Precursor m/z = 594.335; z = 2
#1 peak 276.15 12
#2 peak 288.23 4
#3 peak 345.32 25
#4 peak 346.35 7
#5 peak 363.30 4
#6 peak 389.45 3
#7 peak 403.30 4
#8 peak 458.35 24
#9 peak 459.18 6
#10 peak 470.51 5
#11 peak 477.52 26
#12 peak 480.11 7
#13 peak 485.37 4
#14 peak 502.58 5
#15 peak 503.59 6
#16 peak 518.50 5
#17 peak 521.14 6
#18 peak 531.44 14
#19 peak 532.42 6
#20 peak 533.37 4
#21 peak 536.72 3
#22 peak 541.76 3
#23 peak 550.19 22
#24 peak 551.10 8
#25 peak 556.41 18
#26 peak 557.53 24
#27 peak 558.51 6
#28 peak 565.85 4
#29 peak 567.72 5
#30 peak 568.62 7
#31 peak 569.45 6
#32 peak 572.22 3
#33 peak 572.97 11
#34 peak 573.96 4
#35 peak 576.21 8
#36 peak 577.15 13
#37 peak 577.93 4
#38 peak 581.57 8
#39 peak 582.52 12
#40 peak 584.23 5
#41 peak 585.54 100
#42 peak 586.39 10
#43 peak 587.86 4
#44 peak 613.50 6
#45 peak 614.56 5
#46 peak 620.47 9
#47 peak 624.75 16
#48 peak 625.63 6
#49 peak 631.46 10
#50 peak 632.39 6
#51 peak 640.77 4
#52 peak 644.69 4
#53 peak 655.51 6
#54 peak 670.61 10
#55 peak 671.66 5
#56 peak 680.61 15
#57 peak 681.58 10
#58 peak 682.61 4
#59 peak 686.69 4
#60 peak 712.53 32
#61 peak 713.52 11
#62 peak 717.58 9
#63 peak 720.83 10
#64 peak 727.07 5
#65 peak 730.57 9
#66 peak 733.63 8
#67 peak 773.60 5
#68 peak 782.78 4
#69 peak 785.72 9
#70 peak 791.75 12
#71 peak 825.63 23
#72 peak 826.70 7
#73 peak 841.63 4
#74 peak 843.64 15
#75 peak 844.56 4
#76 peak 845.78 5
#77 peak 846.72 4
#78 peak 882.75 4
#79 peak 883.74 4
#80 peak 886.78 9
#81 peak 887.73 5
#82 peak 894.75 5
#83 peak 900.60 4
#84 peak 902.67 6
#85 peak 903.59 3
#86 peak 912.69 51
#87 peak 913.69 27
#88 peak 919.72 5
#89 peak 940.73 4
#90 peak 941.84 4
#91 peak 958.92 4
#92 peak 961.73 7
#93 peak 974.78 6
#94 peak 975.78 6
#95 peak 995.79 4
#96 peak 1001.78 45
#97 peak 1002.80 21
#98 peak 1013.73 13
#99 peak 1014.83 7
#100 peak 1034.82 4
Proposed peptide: SVDTDIVLGIR, almost certain
PTMs: none; Formula: C51H90N14O18; Calculated mass: 1186.6558 Da; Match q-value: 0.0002; Observed mass: 1186.655 Da; Order not shown by the fragments: S1-V2
Labelled peaks: y2 288.23; y3 345.32; y4 458.35; y5 557.53; y6 670.61; y7 785.72; y8 886.78; y9 1001.78; b4 403.30; b5 518.50; b6 631.46; b7 730.57; b8 843.64; b9 900.60; b10 1013.73; b6-H2O 613.50; b7-H2O 712.53; b8-H2O 825.63; precursor-H2O^2 585.54; y4 iso1 459.18; y5 iso1 558.51; y6 iso1 671.66; b7-H2O iso1 713.52; b8-H2O iso1 826.70; b8 iso1 844.56; y8 iso1 887.73; y9 iso1 1002.80; b10 iso1 1014.83

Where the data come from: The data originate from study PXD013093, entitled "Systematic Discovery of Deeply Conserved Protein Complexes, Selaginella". This one is from Selaginella moellendorffii. Recorded for this sample: run type: fraction series; material: green tissue; extract: native protein extract, size exclusion chromatography; fraction: SEC fraction 06. The digesting enzyme was trypsin. Instrument | Orbitrap Fusion Lumos. Expect fragment mass errors of up to 0.5 m/z.